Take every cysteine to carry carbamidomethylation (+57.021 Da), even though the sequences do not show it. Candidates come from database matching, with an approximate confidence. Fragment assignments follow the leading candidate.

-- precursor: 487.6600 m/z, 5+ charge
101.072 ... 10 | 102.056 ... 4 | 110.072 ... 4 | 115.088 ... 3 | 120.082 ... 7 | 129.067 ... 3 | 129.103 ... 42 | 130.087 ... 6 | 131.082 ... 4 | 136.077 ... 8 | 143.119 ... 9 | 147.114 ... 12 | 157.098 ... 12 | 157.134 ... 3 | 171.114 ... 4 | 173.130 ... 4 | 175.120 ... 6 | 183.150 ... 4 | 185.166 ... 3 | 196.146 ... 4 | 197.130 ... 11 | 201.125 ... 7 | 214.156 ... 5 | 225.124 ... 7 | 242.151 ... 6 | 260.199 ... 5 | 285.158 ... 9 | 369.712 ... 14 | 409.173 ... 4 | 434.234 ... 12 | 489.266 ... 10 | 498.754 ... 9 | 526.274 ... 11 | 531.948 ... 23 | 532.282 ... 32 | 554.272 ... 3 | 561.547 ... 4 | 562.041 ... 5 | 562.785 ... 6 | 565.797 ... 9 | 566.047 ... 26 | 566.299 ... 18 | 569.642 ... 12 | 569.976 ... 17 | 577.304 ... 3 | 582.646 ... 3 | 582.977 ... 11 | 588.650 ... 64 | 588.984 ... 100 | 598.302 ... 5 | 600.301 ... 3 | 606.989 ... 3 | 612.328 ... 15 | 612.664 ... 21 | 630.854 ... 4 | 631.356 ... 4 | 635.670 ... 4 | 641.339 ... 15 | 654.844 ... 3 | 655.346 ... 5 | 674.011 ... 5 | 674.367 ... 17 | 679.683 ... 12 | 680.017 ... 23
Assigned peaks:
mz,ion
175.120,y(1)+
369.712,y(6)++
434.234,y(7)++
498.754,y(8)++
562.785,y(9)++
598.302,y(10)++
654.844,y(11)++
531.948,y(13)+++
569.642,y(14)+++
588.650,y(15)+++
612.328,y(16)+++
641.339,y(17)+++
679.683,y(18)+++
157.098,b(2)+
285.158,b(3)+
600.301,b(6)+
554.272,y(9)-NH3++
129.103,a(2)+
242.151,internal-AGL
101.072,immonium Q
102.056,immonium E
110.072,immonium H
532.282,y(13)+++ M+1
569.976,y(14)+++ M+1
588.984,y(15)+++ M+1
612.664,y(16)+++ M+1
655.346,y(11)++ M+1
680.017,y(18)+++ M+1
Suggested sequence: GVQLDSAGLERLAQEEAQHRAR
Match probability: 99%
Mods: none
Chemical formula: C100H168N36O35
Theoretical neutral mass: 2433.2473 Da
Intensity explained: 66%
Residues whose order the peaks leave open: G1-V2, E10-R11, A17-A21

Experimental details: The sample was sourced from Homo sapiens. Recorded for this sample: method: Q Exactive, LC-MS/MS. Proteolytic enzyme: trypsin. Peptide fragmentation: HCD.